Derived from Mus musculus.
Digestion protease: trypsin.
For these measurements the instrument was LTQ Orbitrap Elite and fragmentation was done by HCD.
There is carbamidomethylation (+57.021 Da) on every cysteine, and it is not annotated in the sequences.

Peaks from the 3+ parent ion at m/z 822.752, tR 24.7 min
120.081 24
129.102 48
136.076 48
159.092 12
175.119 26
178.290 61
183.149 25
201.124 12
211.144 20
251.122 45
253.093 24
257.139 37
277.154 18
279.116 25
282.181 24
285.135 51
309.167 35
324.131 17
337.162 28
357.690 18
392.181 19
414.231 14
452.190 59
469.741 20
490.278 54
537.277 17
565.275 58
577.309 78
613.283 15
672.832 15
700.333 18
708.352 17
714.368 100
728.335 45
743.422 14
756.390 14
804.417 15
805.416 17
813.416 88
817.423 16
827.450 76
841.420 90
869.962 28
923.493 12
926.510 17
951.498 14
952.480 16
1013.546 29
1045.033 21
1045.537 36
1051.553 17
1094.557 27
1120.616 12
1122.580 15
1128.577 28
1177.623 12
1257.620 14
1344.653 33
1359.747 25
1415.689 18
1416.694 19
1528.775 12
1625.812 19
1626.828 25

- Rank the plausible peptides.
  GAAHDIYLPLASEDSVLHSPAFR
Match confidence: 99%

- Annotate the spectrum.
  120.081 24 imm F
129.102 48 ?
136.076 48 imm Y
159.092 12 ?
175.119 26 y1
178.290 61 ?
183.149 25 internal LP-CO
201.124 12 ?
211.144 20 internal LP
251.122 45 ?
253.093 24 internal HD
257.139 37 ?
277.154 18 internal IY
279.116 25 ?
282.181 24 internal PLA
285.135 51 ?
309.167 35 a4
324.131 17 internal AHD
337.162 28 b4
357.690 18 y6++
392.181 19 internal DIY
414.231 14 y7++
452.190 59 b5
469.741 20 b9++
490.278 54 y4
537.277 17 a6
565.275 58 b6
577.309 78 y5
613.283 15 internal PLASED
672.832 15 y12++
700.333 18 ?
708.352 17 y13++
714.368 100 y6
728.335 45 b7
743.422 14 ?
756.390 14 y14-NH3++
804.417 15 y15-H2O++
805.416 17 ?
813.416 88 y15++
817.423 16 ?
827.450 76 y7
841.420 90 b8
869.962 28 y16++
923.493 12 ?
926.510 17 y8
951.498 14 y17++
952.480 16 ?
1013.546 29 y9
1045.033 21 ?
1045.537 36 ?
1051.553 17 b10
1094.557 27 ?
1120.616 12 ?
1122.580 15 b11
1128.577 28 y10
1177.623 12 ?
1257.620 14 y11
1344.653 33 y12
1359.747 25 ?
1415.689 18 y13
1416.694 19 y13 iso1
1528.775 12 y14
1625.812 19 y15
1626.828 25 y15 iso1

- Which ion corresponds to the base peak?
  The peak at m/z 714.368 is the ion y6, which here means the last 6 residues (HSPAFR), charge 1+.

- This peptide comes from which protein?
  Adenosine deaminase domain-containing protein 2 (Adad2, Q9D5P4), residues 323 to 345.

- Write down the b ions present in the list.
  b4, b5, b6, b7, b8, b9, b10 and b11.

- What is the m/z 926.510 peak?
  The peak at m/z 926.510 comes from y8, that is, the last 8 residues (VLHSPAFR), charge 1+.